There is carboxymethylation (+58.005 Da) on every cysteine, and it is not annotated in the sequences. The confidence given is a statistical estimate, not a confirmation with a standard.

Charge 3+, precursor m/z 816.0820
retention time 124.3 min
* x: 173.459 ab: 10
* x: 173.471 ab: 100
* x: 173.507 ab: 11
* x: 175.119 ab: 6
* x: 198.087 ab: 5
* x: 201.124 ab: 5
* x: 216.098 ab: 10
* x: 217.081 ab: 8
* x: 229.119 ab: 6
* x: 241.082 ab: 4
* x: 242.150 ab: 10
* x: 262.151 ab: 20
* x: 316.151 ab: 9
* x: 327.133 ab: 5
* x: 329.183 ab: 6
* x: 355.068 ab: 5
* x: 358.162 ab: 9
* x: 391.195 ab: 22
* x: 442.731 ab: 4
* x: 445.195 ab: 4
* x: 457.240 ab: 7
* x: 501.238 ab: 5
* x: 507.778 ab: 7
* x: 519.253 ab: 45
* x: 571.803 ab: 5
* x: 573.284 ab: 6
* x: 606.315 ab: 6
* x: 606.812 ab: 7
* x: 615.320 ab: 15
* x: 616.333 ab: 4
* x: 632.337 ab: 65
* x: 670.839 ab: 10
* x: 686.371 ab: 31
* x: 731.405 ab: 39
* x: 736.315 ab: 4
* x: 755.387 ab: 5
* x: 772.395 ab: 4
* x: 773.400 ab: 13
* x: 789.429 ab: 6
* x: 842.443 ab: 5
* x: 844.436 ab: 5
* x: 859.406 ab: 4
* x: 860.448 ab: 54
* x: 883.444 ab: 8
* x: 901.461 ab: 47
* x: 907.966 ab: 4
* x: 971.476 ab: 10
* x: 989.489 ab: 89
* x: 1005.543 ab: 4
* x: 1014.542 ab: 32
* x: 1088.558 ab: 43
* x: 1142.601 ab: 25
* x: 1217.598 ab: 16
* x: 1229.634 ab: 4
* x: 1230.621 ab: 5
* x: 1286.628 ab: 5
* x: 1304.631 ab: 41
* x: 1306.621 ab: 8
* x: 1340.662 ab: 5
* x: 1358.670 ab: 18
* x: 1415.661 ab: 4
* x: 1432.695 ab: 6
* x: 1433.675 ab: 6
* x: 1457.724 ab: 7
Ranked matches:
#1 KLESDISQLQSEVEEVIQESR, 99%
Mods: none
Molecular formula: C102H172N28O41
Intensity explained: 81%
Bond coverage: 16 of 20
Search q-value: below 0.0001
Protein match: Myosin heavy chain 8 (MYH8, A0A8W4FM10)
Protein's organism: Sus scrofa
Peak assignments:
* x: 173.459 ab: 10 id: n/a
* x: 173.471 ab: 100 id: n/a
* x: 173.507 ab: 11 id: n/a
* x: 175.119 ab: 6 id: y1
* x: 198.087 ab: 5 id: int SQ-H2O
* x: 201.124 ab: 5 id: int IS
* x: 216.098 ab: 10 id: int SQ
* x: 217.081 ab: 8 id: int ES
* x: 229.119 ab: 6 id: int DI
* x: 241.082 ab: 4 id: n/a
* x: 242.150 ab: 10 id: int QL
* x: 262.151 ab: 20 id: y2
* x: 316.151 ab: 9 id: int SDI
* x: 327.133 ab: 5 id: n/a
* x: 329.183 ab: 6 id: int ISQ
* x: 355.068 ab: 5 id: n/a
* x: 358.162 ab: 9 id: int EVE
* x: 391.195 ab: 22 id: y3
* x: 442.731 ab: 4 id: n/a
* x: 445.195 ab: 4 id: int LESD
* x: 457.240 ab: 7 id: int SQLQ
* x: 501.238 ab: 5 id: y4-H2O
* x: 507.778 ab: 7 id: b9 2+
* x: 519.253 ab: 45 id: y4
* x: 571.803 ab: 5 id: b10 2+
* x: 573.284 ab: 6 id: b5
* x: 606.315 ab: 6 id: b11-H2O 2+
* x: 606.812 ab: 7 id: b11-NH3 2+
* x: 615.320 ab: 15 id: b11 2+
* x: 616.333 ab: 4 id: n/a
* x: 632.337 ab: 65 id: y5
* x: 670.839 ab: 10 id: b12-H2O 2+
* x: 686.371 ab: 31 id: b6
* x: 731.405 ab: 39 id: y6
* x: 736.315 ab: 4 id: n/a
* x: 755.387 ab: 5 id: b7-H2O
* x: 772.395 ab: 4 id: n/a
* x: 773.400 ab: 13 id: b7
* x: 789.429 ab: 6 id: n/a
* x: 842.443 ab: 5 id: y7-H2O
* x: 844.436 ab: 5 id: n/a
* x: 859.406 ab: 4 id: n/a
* x: 860.448 ab: 54 id: y7
* x: 883.444 ab: 8 id: b8-H2O
* x: 901.461 ab: 47 id: b8
* x: 907.966 ab: 4 id: b16 2+
* x: 971.476 ab: 10 id: y8-H2O
* x: 989.489 ab: 89 id: y8
* x: 1005.543 ab: 4 id: n/a
* x: 1014.542 ab: 32 id: b9
* x: 1088.558 ab: 43 id: y9
* x: 1142.601 ab: 25 id: b10
* x: 1217.598 ab: 16 id: y10
* x: 1229.634 ab: 4 id: b11
* x: 1230.621 ab: 5 id: n/a
* x: 1286.628 ab: 5 id: y11-H2O
* x: 1304.631 ab: 41 id: y11
* x: 1306.621 ab: 8 id: n/a
* x: 1340.662 ab: 5 id: b12-H2O
* x: 1358.670 ab: 18 id: b12
* x: 1415.661 ab: 4 id: y12-NH3
* x: 1432.695 ab: 6 id: y12
* x: 1433.675 ab: 6 id: n/a
* x: 1457.724 ab: 7 id: b13

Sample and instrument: organism=Sus scrofa. Sample conditions: material: vocal fold; treatment: decellularized. Protease: trypsin. Acquisition instrument: Orbitrap Fusion.